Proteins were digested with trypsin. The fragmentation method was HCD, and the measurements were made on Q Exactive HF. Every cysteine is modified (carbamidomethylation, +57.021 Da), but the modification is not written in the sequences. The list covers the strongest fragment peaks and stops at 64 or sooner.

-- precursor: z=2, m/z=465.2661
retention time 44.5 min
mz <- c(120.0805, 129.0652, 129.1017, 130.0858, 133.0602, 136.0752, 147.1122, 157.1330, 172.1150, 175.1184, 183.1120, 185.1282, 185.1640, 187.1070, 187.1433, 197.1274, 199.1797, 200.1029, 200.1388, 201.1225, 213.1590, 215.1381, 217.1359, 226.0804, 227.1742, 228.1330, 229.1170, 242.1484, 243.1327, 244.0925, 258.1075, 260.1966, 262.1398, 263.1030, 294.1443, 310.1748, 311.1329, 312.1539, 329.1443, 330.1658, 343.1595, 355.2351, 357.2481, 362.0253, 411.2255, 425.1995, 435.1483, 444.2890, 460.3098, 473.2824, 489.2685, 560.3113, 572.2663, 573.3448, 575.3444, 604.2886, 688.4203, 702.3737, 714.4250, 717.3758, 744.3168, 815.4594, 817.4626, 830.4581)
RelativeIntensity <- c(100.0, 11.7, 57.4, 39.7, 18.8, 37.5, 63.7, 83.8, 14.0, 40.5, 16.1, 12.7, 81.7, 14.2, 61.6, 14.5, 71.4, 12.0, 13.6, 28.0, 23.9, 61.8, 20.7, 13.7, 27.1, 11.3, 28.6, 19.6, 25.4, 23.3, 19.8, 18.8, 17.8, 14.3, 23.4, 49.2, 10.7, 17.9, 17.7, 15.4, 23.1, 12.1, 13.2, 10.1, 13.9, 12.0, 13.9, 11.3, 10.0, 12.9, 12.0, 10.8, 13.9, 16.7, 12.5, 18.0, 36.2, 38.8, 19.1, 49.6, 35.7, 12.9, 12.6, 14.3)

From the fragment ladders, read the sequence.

The precursor ion (m/z 465.2661, charge 2+) has a neutral mass of 928.518 Da.

The y ladder begins at 19.018 (water plus a proton) and is read from the C-terminus:
y1 147.1122: +128.0944 = K
y2 262.1398: +115.0276 = D
y4 489.2685: +227.1287 = a gap that may be A + R, or L/I + N, or Q + V (this step gives no order)
y5 604.2886: +115.0201 = D
y6 717.3758: +113.0872 = L/I
y7 830.4581: +113.0823 = L/I
Delta mass, final y ion to intact peptide (MH+): 99.07 = V

So far the sequence reads VLLD<227.1287>DK, with masses in place of the unread parts. L = Leu or Ile.

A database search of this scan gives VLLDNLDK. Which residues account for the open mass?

227.1287 Da is NL, whose residues add up to 227.127.
The peptide's calculated mass is 928.523 Da.

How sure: near certain, 99%
Annotated peaks:
mz,ion
129.1017,y1-H2O
130.0858,y1-NH3
147.1122,y1
185.1640,a2
213.1590,b2
262.1398,y2
489.2685,y4
604.2886,y5
717.3758,y6
830.4581,y7